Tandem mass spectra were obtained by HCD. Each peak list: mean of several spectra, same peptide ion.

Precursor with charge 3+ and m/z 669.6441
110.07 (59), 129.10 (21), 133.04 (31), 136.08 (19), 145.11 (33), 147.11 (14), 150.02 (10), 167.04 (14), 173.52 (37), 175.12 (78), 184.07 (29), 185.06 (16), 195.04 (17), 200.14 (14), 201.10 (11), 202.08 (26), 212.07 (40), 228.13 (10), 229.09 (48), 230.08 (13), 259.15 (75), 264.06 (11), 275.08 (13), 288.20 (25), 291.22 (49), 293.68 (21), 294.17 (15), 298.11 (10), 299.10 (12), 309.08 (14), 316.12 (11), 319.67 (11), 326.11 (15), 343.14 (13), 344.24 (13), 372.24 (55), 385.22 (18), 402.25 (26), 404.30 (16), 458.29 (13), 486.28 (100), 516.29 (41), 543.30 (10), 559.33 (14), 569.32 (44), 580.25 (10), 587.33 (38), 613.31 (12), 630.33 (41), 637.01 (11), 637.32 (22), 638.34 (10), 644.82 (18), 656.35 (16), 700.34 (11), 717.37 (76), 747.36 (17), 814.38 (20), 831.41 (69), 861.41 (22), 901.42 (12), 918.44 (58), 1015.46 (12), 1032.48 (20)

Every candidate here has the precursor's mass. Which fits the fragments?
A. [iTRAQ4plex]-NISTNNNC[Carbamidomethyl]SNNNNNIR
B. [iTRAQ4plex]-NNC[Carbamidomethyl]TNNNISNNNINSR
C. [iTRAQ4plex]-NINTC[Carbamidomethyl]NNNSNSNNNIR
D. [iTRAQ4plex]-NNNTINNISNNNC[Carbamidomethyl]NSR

C, [iTRAQ4plex]-NINTC[Carbamidomethyl]NNNSNSNNNIR.

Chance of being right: 99%
Peaks accounted for: 133.04 is imm. C(cam), 145.11 is intact tag, 175.12 is y1, 184.07 is internal NS-H2O, 200.14 is internal IN-CO, 201.10 is internal NN-CO, 202.08 is internal NS, 228.13 is internal IN, 229.09 is internal NN, 259.15 is b1, 275.08 is internal C[Carbamidomethyl]N, 288.20 is y2, 298.11 is internal NNS-H2O, 316.12 is internal NNS, 343.14 is internal NNN, 344.24 is a2, 372.24 is b2, 385.22 is y3-NH3, 402.25 is y3, 458.29 is a3, 486.28 is b3, 516.29 is y4, 559.33 is a4, 569.32 is b4-H2O, 587.33 is b4, 613.31 is y5-NH3, 630.33 is y5, 700.34 is y6-NH3, 717.37 is y6, 747.36 is b5, 814.38 is y7-NH3, 831.41 is y7, 861.41 is b6, 901.42 is y8-NH3, 918.44 is y8, 1015.46 is y9-NH3, 1032.48 is y9